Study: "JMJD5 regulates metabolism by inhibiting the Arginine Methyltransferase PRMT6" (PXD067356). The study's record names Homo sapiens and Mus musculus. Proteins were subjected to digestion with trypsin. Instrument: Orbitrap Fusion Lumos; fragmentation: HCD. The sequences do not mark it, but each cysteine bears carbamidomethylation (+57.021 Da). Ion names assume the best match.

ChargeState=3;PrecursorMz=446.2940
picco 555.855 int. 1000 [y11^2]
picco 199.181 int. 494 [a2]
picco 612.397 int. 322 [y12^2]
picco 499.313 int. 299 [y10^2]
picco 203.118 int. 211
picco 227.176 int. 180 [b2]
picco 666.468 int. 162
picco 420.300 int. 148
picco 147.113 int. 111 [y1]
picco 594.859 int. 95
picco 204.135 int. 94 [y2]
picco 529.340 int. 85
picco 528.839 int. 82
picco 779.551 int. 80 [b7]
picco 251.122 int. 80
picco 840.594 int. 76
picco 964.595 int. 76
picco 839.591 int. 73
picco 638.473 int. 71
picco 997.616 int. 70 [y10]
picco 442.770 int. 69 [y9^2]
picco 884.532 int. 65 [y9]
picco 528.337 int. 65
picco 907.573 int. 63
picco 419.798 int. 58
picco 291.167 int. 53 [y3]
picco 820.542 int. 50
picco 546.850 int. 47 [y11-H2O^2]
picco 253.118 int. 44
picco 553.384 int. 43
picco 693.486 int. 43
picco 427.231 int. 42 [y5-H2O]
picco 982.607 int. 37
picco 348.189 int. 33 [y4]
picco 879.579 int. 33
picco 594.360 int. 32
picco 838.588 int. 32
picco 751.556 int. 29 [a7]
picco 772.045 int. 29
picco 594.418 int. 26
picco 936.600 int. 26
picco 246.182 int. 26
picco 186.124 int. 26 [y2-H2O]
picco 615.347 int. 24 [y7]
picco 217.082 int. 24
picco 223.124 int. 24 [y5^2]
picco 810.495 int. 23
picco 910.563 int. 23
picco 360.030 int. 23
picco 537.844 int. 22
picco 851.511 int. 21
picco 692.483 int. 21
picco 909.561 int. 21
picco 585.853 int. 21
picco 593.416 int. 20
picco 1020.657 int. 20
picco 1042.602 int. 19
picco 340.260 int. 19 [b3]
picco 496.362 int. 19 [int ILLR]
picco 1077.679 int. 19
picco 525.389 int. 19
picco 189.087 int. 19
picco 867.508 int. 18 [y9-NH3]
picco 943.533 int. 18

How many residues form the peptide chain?
13 amino acid residues.

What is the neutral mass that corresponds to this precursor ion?
Taking the proton mass 1.00728 off the m/z and then multiplying by 3 gives 1335.860 Da.

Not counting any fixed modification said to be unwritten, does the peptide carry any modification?
None to report.

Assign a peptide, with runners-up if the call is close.
1) LLILLRGLPGSGK (0.99)

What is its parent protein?
NEDD4-binding protein 2-like 2 (N4BP2L2, Q92802, Homo sapiens), residues 403 to 415; it is shared, with other genes numbering 1.

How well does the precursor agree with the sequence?
The calculated m/z equals 446.2940; accordingly, the error equals 0.0 ppm.